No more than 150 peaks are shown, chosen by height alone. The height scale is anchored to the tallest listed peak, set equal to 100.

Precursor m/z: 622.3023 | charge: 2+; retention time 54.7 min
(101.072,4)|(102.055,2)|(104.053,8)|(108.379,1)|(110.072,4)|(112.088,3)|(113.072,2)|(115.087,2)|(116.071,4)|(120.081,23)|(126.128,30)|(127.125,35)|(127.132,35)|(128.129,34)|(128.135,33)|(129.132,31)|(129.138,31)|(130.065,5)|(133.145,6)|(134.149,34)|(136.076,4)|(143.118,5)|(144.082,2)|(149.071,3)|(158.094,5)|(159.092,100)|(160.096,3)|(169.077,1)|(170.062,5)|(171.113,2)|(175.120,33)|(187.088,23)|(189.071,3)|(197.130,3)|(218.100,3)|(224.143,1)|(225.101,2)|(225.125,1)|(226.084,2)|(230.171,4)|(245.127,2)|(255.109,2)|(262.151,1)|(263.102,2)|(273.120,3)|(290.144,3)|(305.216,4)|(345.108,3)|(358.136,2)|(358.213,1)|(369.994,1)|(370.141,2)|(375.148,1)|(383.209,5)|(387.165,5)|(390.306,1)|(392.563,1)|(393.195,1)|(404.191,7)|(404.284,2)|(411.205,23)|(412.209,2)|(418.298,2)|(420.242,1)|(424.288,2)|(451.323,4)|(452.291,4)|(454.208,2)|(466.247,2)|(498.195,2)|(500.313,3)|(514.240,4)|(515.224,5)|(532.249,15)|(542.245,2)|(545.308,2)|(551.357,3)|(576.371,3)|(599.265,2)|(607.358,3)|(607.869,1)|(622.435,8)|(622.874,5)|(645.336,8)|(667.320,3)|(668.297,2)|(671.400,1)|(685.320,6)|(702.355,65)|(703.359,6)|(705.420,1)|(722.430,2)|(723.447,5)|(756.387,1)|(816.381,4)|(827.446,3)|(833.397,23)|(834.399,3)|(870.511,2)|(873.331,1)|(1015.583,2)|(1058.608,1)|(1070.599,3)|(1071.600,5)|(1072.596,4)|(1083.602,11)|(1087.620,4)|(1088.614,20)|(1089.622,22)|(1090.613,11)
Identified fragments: 175.120 is y1, 290.144 is y2, 404.191 is y3, 532.249 is y4, 645.336 is y5, 702.355 is y6, 833.397 is y7, 225.125 is b2, 411.205 is b3, 542.245 is b4, 599.265 is b5, 158.094 is y1-NH3, 273.120 is y2-NH3, 387.165 is y3-NH3, 514.240 is y4-H2O, 515.224 is y4-NH3, 393.195 is b3-H2O, 197.130 is a2, 383.209 is a3, 143.118 is internal GL-CO, 171.113 is internal GL, 189.071 is internal MG, 358.136 is internal QND, 375.148 is internal WMG, 101.072 is imm(Q), 104.053 is imm(M), 112.088 is imm(R-NH3), 159.092 is imm(W), 160.096 is imm(W) isotope, 412.209 is b3 isotope, 703.359 is y6 isotope, 834.399 is y7 isotope
Best candidate: Q[Ammonia-loss]LWMGLQNDR, 70%; or other, 30%

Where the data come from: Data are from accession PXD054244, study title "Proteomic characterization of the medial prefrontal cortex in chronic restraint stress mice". The sample was taken from Mus musculus. Sample details: material: medial prefrontal cortex. The proteins were cleaved with trypsin. Instrument of acquisition: Orbitrap Fusion Lumos.